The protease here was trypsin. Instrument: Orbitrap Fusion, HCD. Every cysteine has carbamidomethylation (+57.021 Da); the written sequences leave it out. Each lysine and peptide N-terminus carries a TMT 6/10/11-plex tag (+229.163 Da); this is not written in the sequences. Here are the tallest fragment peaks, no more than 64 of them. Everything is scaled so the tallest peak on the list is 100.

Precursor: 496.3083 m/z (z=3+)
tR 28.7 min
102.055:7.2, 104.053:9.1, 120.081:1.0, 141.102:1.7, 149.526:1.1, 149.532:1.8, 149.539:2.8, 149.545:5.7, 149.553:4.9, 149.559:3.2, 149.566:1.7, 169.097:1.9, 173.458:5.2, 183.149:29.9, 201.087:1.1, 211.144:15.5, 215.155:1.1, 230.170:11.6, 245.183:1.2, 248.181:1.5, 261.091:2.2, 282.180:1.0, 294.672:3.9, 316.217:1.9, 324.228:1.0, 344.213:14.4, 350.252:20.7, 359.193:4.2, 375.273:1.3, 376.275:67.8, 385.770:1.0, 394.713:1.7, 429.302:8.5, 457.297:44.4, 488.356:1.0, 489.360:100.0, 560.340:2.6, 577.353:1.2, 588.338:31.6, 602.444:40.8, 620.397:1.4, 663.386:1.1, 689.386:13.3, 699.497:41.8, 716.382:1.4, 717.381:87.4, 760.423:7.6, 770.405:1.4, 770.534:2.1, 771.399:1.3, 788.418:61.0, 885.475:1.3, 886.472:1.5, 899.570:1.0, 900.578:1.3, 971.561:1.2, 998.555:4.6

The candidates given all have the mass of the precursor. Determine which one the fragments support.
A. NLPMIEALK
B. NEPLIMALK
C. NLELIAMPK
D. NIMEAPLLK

Choose D, NIMEAPLLK. The b and y ions that match come to 6 for A, 5 for B, 3 for C and 16 for D.

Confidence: 99%
Fragment annotation: 376.275: y1, 489.360: y2, 245.183: y2++, 602.444: y3, 699.497: y4, 350.252: y4++, 770.534: y5, 385.770: y5++, 899.570: y6, 344.213: b1, 457.297: b2, 588.338: b3, 717.381: b4, 788.418: b5, 885.475: b6, 998.555: b7, 770.405: b5-H2O, 316.217: a1, 429.302: a2, 560.340: a3, 689.386: a4, 760.423: a5, 141.102: internal AP-CO, 169.097: internal AP, 183.149: internal PL-CO, 201.087: internal EA, 211.144: internal PL, 261.091: internal ME, 282.180: internal APL, 324.228: internal PLL, 102.055: Imm-E, 104.053: Imm-M, 230.170: intact tag